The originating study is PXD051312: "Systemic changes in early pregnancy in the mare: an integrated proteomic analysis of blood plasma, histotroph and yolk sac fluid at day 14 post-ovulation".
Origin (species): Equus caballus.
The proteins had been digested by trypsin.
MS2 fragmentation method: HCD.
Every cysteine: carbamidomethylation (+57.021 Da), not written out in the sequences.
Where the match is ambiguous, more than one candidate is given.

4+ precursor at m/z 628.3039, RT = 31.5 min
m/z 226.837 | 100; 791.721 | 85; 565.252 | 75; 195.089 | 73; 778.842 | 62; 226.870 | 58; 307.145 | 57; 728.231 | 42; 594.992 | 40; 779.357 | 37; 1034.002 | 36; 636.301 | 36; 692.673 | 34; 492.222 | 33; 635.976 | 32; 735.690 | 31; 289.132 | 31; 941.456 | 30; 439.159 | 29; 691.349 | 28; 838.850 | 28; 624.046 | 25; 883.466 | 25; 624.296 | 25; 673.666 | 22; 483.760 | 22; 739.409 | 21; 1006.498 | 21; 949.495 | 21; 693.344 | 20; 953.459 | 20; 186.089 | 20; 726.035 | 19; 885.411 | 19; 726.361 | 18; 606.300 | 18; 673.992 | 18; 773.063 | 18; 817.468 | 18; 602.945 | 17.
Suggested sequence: HGEDCEPAVSRRPSDIVIGQCK
Confidence: 90%
PTMs: only the fixed ones
Chemical formula: C102H168N34O36S2
Calculated mass: 2509.1802 Da
Intensity explained: 56%
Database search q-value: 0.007
Protein match: Histidine-rich glycoprotein (hrg, A0A915VF08)
Protein positions: 88-109
Taxon: Equus caballus
Order not shown by the fragments: E3-D4, C5-E6, P7-D15, C21-K22
Annotation:
ion	m/z
y21³⁺	791.721
b15³⁺	565.252
b2	195.089
y2	307.145
b6	728.231
y16³⁺	594.992
b19³⁺	692.673
y4	492.222
b17³⁺	635.976
y2-H2O	289.132
b4	439.159
y18³⁺	691.349
b15-NH3²⁺	838.850
parent-NH3⁴⁺	624.046
y16-NH3²⁺	883.466
parent-NH3⁴⁺+i	624.296
b18³⁺	673.666
b17²⁺	953.459
internal GQ	186.089
y7	817.468
b16³⁺	602.945